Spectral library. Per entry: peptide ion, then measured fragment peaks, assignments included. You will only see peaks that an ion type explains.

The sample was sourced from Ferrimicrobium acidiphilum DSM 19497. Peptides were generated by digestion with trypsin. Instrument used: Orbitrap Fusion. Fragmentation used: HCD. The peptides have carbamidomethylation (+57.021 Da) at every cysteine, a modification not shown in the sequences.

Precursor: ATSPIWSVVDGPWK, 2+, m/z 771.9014
155.082: I = 7 "b2-H2O"
159.092: I = 5 "imm. W"
183.150: I = 18 "int PI-CO"
185.092: I = 8 "int SP"
211.144: I = 12 "int PI"
242.114: I = 7 "b3-H2O"
280.166: I = 10 "int SPI-H2O"
298.177: I = 7 "int SPI"
484.256: I = 5 "int SPIW"
487.267: I = 31 "y4"
602.299: I = 11 "y5"
642.348: I = 22 "y11++"
676.850: I = 7 "y12-H2O++"
685.855: I = 6 "y12++"
701.364: I = 16 "y6"
800.438: I = 10 "y7"
887.465: I = 55 "y8"
1073.546: I = 100 "y9"
1186.625: I = 14 "y10"
1283.677: I = 29 "y11"
1370.718: I = 6 "y12"
How sure: 0.99